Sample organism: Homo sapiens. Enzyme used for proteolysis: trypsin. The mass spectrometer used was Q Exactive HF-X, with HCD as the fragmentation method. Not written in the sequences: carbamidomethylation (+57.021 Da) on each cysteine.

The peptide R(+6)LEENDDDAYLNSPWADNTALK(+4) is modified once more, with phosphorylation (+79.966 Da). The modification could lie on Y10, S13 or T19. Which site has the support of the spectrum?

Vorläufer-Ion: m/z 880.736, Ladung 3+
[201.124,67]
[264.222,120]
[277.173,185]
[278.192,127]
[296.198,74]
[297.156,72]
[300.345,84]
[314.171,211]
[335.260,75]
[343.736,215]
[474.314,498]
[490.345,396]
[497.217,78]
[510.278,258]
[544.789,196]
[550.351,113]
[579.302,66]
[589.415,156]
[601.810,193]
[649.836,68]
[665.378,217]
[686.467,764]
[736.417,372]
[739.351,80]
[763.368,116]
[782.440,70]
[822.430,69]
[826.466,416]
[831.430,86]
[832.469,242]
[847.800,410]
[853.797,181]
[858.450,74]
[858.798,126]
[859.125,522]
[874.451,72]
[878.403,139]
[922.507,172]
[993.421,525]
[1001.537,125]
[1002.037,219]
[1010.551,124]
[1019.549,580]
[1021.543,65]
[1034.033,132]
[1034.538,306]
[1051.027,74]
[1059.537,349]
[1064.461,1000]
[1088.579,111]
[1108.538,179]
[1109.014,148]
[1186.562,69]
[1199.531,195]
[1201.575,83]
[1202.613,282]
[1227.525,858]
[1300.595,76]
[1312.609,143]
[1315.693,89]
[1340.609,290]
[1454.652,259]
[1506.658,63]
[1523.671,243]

The modification lies on S13, hence R(+6)LEENDDDAYLNS(ph)PWADNTALK(+4). Compatible with b(10) at 1227.525, b(11) at 1340.609 and b(12) at 1454.652: S13. Not compatible: Y10. Fits S13, not T19: y(9)++ at 510.278, y(7) at 736.417 and y(9) at 1019.549.

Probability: 99%
Peak assignments: y(2) (264.222), y(3) (335.260), y(5) (550.351), y(6) (665.378), y(7) (736.417), y(9) (1019.549), y(9)++ (510.278), y(11) (1300.595), b(6) (763.368), b(7) (878.403), b(8) (993.421), b(8)++ (497.217), b(9) (1064.461), b(10) (1227.525), b(11) (1340.609), b(12) (1454.652), y(9)-H2O (1001.537), y(10)-H3PO4 (1088.579), y(10)-H3PO4++ (544.789), y(11)-H3PO4 (1202.613), y(11)-H3PO4++ (601.810), y(12)-H3PO4 (1315.693), b(13)-H3PO4 (1523.671), a(10) (1199.531), a(11) (1312.609)